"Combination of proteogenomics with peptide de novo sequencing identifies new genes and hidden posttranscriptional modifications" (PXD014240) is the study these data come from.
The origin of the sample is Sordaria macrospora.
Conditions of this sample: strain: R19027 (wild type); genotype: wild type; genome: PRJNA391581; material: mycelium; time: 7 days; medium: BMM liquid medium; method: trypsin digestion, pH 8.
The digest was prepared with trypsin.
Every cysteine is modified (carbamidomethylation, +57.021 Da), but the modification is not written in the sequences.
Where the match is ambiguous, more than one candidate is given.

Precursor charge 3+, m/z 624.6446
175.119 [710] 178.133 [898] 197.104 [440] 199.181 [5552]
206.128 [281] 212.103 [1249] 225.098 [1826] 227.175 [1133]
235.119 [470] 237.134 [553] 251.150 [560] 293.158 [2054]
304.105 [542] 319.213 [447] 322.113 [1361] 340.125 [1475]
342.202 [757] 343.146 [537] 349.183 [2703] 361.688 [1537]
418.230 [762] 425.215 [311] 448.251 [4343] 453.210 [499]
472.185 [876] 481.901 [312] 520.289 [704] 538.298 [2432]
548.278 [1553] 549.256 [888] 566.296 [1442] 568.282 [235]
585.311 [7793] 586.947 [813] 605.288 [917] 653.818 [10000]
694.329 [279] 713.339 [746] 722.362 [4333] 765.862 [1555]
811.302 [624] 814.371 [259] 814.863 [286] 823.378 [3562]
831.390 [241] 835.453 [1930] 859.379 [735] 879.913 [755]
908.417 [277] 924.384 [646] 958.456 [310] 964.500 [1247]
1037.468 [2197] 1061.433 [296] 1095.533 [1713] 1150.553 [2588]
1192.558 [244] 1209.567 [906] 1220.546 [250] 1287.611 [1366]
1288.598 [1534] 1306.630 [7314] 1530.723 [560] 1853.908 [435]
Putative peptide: LIDSHPNMELHHVSSR (firm, 99%)
Modified residues: none | Calculated mass: 1870.9108 Da | Mass error: +0.6 ppm | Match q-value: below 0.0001 | Protein: N-acetyltransferase domain-containing protein (SMACR_01258, A0A8S8ZUM6) | Position in protein: 571-586 | Species: Sordaria macrospora | Neutral mass: 1870.912 Da
Assigned peaks:
175.119 [710][y1] 178.133 [898][none] 197.104 [440][int. SH-CO] 199.181 [5552][a2]
206.128 [281][none] 212.103 [1249][int. PN] 225.098 [1826][int. SH] 227.175 [1133][b2]
235.119 [470][int. HP] 237.134 [553][int. HV] 251.150 [560][int. LH] 293.158 [2054][y5^2]
304.105 [542][none] 319.213 [447][none] 322.113 [1361][int. DSH-H2O] 340.125 [1475][int. DSH]
342.202 [757][b3] 343.146 [537][int. PNM] 349.183 [2703][y3] 361.688 [1537][y6^2]
418.230 [762][y7^2] 425.215 [311][none] 448.251 [4343][y4] 453.210 [499][int. IDSH]
472.185 [876][int. PNME] 481.901 [312][none] 520.289 [704][none] 538.298 [2432][a5]
548.278 [1553][none] 549.256 [888][y14^3] 566.296 [1442][b5] 568.282 [235][y5-NH3]
585.311 [7793][y5] 586.947 [813][y15^3] 605.288 [917][y10^2] 653.818 [10000][y11^2]
694.329 [279][none] 713.339 [746][y12-H2O^2] 722.362 [4333][y6] 765.862 [1555][y13^2]
811.302 [624][none] 814.371 [259][y14-H2O^2] 814.863 [286][y14-NH3^2] 823.378 [3562][y14^2]
831.390 [241][none] 835.453 [1930][y7] 859.379 [735][none] 879.913 [755][y15^2]
908.417 [277][none] 924.384 [646][none] 958.456 [310][none] 964.500 [1247][y8]
1037.468 [2197][b9] 1061.433 [296][none] 1095.533 [1713][y9] 1150.553 [2588][b10]
1192.558 [244][y10-NH3] 1209.567 [906][y10] 1220.546 [250][none] 1287.611 [1366][b11]
1288.598 [1534][none] 1306.630 [7314][y11] 1530.723 [560][y13] 1853.908 [435][none]